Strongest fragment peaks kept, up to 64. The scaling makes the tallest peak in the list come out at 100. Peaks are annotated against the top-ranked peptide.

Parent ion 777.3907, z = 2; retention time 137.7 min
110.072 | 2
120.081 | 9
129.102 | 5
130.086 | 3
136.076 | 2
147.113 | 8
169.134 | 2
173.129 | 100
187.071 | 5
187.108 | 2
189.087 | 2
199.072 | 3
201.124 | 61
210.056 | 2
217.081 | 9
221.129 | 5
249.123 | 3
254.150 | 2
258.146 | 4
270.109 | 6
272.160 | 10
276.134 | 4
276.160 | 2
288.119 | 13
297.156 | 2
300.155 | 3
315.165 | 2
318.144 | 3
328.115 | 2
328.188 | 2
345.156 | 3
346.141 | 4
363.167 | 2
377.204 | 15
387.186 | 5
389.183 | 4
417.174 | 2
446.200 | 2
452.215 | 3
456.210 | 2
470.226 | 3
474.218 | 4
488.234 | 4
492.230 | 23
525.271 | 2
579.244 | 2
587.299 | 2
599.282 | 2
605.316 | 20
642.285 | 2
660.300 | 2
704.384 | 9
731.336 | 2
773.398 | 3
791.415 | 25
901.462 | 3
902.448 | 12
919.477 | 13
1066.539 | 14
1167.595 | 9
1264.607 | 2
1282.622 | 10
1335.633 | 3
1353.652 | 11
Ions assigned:
| m/z | ion |
|---|---|
| 147.113 | y1 +K |
| 276.160 | y2 +E |
| 377.204 | y3 +T |
| 492.230 | y4 +D |
| 605.316 | y5 +I |
| 704.384 | y6 +V |
| 791.415 | y7 +S |
| 919.477 | y8 +Q |
| 1066.539 | y9 +F |
| 1167.595 | y10 +T |
| 1282.622 | y11 +D |
| 1353.652 | y12 +A |
| 201.124 | b2 +SL |
| 272.160 | b3 +A |
| 387.186 | b4 +D |
| 488.234 | b5 +T |
| 129.102 | y1-H2O |
| 130.086 | y1-NH3 |
| 258.146 | y2-H2O |
| 474.218 | y4-H2O |
| 587.299 | y5-H2O |
| 773.398 | y7-H2O |
| 901.462 | y8-H2O |
| 902.448 | y8-NH3 |
| 1264.607 | y11-H2O |
| 1335.633 | y12-H2O |
| 254.150 | b3-H2O |
| 470.226 | b5-H2O |
| 173.129 | a2 |
| 187.071 | internal AD |
| 187.108 | internal SV |
| 189.087 | internal DT-CO |
| 199.072 | internal DT-H2O |
| 217.081 | internal DT |
| 221.129 | internal TF-CO |
| 249.123 | internal TF |
| 270.109 | internal ADT-H2O |
| 276.134 | internal FQ |
| 288.119 | internal ADT |
| 297.156 | internal QSV-H2O |
| 300.155 | internal LAD |
| 315.165 | internal QSV |
| 328.188 | internal VID |
| 345.156 | internal FQS-H2O |
| 363.167 | internal FQS |
| 120.081 | Imm-F |
Top candidate: SLADTFQSVIDTEK (99%)
Modified residues: none
Formula: C67H108N16O26
Error: +3.1 ppm
Share of listed intensity explained: 92%
Backbone bonds with an ion: 12 of 13
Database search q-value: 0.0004
Precursor neutral mass: 1552.767 Da
Cleavage: one end was not made by the enzyme
Order not fixed by the main ion series: S1-L2

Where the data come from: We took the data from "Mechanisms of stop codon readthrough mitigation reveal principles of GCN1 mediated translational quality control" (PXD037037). Organisms in this study: Caenorhabditis elegans and Homo sapiens. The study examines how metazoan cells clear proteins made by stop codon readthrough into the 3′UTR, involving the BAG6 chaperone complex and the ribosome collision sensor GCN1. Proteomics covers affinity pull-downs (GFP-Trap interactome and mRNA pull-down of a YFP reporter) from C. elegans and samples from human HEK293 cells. For digestion, trypsin was used. Data were collected with HCD fragmentation on Q Exactive HF.